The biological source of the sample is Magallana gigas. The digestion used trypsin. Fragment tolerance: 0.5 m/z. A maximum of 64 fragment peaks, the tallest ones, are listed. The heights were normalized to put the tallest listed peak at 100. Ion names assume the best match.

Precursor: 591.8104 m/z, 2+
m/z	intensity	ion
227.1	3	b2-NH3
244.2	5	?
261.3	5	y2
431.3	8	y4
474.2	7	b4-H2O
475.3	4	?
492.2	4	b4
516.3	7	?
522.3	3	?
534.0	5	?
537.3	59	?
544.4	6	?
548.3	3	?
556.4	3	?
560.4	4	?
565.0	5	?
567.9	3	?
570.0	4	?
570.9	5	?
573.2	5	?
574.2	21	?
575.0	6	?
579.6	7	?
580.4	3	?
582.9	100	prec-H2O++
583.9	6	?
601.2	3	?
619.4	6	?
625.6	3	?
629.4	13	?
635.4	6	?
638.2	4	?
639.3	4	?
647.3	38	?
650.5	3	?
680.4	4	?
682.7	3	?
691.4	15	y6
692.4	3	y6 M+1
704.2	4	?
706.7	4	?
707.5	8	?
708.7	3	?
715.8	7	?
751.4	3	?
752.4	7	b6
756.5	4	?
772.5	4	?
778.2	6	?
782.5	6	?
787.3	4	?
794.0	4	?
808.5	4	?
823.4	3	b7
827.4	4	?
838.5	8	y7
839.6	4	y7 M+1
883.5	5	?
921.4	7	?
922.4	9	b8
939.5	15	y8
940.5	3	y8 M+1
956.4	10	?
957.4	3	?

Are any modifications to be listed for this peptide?
No, there is none to report.

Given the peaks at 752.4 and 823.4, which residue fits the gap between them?
The match is alanine (A): gap 71.0, residue mass 71.0.

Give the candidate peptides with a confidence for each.
DQTFFIAVNK
Posterior probability: 99%

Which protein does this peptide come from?
StAR-related lipid transfer protein 3 (A0A8W8NKU5), residues 405 to 414 (other genes whose proteins hold it: 4).